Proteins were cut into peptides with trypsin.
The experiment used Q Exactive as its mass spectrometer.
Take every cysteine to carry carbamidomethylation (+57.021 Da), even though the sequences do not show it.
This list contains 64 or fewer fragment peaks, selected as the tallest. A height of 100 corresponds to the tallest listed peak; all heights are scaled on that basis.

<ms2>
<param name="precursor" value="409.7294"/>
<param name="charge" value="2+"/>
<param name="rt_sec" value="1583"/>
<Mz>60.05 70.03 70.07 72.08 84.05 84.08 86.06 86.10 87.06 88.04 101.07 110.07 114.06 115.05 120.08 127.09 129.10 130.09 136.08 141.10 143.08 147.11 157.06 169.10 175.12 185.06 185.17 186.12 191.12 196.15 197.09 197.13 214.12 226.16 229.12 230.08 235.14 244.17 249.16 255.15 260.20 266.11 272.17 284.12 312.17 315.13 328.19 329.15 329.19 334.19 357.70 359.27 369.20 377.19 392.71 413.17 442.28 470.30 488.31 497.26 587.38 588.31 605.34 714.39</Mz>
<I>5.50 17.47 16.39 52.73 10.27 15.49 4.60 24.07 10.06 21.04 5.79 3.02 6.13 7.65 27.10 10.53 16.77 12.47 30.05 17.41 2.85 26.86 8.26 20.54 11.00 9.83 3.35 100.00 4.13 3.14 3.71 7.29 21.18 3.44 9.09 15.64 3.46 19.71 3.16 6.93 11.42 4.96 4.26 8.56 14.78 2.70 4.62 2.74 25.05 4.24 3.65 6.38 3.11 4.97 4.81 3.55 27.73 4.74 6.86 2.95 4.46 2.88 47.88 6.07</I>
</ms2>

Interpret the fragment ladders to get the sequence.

From precursor m/z 409.7294 and charge 2+, the neutral mass comes to 817.444 Da.

The y ladder begins at 19.018 (water plus a proton) and is read from the C-terminus:
y1 175.12: +156.10 = R
y2 272.17: +97.05 = P
y3 329.19: +57.02 = G
y4 442.28: +113.09 = L/I
y5 605.34: +163.06 = Y
Going from the last y ion to the whole peptide (MH+): 213.11 = a gap consistent with G + R, or N + V

b series, N-terminal end first, starting from the mass of a proton (1.007):
b2 214.12: +213.11 = a gap consistent with G + R, or N + V
b3 377.19: +163.07 = Y

What the steps support is {213.11}YLGPR; they leave the rest open. Any L could be I.

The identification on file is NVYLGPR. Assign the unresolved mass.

NV weighs 213.111, for the gap of 213.11.
Peptide mass: 817.445 Da (calculated).

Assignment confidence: 0.99
Ion assignments:
186.12  a2
72.08  Imm-V
605.34  y5
136.08  Imm-Y
442.28  y4
329.19  y3
86.10  Imm-L/I
214.12  b2
70.07  Imm-P
312.17  y3-NH3
175.12  y1
87.06  a1
255.15  y2-NH3
377.19  b3
272.17  y2
197.09  b2-NH3
588.31  y5-NH3